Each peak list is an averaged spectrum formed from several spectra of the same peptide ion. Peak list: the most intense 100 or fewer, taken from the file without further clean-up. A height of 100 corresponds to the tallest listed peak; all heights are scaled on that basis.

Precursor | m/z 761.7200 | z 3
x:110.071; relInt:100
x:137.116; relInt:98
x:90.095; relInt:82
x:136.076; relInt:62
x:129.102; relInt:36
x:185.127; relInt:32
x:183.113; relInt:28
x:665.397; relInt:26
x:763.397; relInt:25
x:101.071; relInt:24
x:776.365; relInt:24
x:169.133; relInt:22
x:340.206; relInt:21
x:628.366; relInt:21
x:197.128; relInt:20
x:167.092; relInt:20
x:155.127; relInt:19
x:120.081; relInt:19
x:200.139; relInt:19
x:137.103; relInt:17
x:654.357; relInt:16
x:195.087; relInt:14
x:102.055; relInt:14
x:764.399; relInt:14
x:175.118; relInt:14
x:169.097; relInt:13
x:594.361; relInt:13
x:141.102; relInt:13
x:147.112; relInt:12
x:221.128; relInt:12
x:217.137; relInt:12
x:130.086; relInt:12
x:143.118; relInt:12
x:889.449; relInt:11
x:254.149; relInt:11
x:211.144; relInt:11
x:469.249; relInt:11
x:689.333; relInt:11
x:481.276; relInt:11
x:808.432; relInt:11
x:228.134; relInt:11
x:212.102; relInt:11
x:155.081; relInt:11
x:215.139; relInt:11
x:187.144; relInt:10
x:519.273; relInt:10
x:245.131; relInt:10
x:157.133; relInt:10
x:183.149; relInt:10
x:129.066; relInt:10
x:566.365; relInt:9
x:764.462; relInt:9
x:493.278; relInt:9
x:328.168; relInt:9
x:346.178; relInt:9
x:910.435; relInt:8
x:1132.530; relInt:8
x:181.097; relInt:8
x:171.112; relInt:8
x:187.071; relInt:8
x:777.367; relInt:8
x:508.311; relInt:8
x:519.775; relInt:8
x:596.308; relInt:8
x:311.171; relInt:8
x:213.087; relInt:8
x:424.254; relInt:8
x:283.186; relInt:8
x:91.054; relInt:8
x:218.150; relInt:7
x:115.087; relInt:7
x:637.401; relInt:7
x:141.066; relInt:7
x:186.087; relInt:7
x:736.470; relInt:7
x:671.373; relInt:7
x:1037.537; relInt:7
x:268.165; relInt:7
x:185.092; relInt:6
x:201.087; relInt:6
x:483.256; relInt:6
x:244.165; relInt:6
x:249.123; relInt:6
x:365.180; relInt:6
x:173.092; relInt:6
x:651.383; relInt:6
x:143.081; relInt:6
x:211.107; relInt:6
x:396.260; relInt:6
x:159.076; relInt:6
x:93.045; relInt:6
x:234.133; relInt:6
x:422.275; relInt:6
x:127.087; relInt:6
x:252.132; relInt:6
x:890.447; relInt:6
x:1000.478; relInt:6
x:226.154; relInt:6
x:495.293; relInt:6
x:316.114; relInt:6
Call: NLGHTTASGAIKDQISGYEGGAK[Label:13C(6)15N(2)]
Posterior probability: 0.90
Modifications: a heavy SILAC label on K23; Calculated monoisotopic mass: 2282.1382 Da
Fragment ions: 110.071 is H immonium, 137.116 is y1-H2O, 136.076 is Y immonium, 101.071 is Q immonium, 776.365 is y8, 340.206 is y4, 155.127 is y1, 200.139 is a2, 102.055 is E immonium, 889.449 is y9, 469.249 is y5, 689.333 is y7, 228.134 is b2, 910.435 is b10, 1132.530 is y11, 777.367 is y8 M+1, 283.186 is y3, 186.087 is internal GGA, 211.107 is b2-NH3, 890.447 is y9 M+1, 1000.478 is y10-NH3

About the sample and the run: The material is from Escherichia coli. The technique used to fragment the peptides was HCD.